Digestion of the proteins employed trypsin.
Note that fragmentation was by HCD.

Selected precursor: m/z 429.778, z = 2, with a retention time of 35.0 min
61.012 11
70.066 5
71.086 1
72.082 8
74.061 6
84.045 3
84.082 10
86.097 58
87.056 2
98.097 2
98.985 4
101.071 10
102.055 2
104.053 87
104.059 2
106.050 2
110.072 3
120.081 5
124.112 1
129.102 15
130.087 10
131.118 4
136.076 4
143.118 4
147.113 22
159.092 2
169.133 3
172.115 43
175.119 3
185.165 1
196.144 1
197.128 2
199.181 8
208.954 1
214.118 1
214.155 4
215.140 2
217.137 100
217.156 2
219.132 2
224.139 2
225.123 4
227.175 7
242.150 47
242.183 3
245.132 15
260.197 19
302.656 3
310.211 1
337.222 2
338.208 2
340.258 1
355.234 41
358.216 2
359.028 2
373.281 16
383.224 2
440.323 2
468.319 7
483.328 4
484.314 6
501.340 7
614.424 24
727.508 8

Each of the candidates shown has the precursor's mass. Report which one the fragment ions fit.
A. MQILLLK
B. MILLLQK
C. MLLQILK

Choice C, MLLQILK.

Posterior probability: 0.99
Fragment assignments:
ion	m/z
a2+	217.137
M immonium	104.053
L/I immonium	86.097
internal LQ	242.150
internal LLQ	355.234
y5+	614.424
y1+	147.113
y2+	260.197
y3+	373.281
b2+	245.132
y1-H2O+	129.102
y1-NH3+	130.087
K-NH3 immonium	84.082
Q immonium	101.071
internal LL-CO	199.181
y6+	727.508
internal LL	227.175
internal LLQI	468.319
y4+	501.340
y4-NH3+	484.314
internal LQ-CO	214.155
y4-H2O+	483.328
Q-NH3 immonium	84.045
b3+	358.216